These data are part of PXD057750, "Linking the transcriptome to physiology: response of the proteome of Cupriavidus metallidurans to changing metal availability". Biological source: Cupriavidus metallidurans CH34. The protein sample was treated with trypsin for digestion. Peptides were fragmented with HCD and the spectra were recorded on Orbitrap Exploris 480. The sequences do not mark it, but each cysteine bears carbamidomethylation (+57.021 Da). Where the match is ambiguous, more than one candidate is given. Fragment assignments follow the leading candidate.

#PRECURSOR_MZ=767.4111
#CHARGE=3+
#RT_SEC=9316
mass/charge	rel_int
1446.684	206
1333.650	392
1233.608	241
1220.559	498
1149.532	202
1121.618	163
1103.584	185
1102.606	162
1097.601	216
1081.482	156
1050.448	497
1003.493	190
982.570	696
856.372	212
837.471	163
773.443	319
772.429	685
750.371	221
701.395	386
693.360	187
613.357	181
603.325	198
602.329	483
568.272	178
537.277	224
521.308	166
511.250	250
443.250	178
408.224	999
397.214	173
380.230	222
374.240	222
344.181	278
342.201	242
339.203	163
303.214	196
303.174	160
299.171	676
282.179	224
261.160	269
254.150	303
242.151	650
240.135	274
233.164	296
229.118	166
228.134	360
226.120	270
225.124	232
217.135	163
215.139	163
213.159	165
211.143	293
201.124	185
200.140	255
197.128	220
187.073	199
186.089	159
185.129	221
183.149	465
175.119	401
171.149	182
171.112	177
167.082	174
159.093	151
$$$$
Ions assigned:
- y8, 856.372
- y10 +GH, 1050.448
- y11 +V, 1149.532
- y12 +A, 1220.559
- y13 +I, 1333.650
- b2 +LQ, 242.151
- b3 +G, 299.171
- b15^2, 773.443
- b2-17, 225.124
- b8-17, 837.471
- internal-AVG, 228.134
- internal-LEV, 342.201
- internal-TLE, 344.181
- internal-TLEV, 443.250
Likeliest peptide: LQGITLEVIIAVGHTDSFGSDK (70%) or FILLDEPFAGVDPIAVGEIQR isolated at M+1 (20%)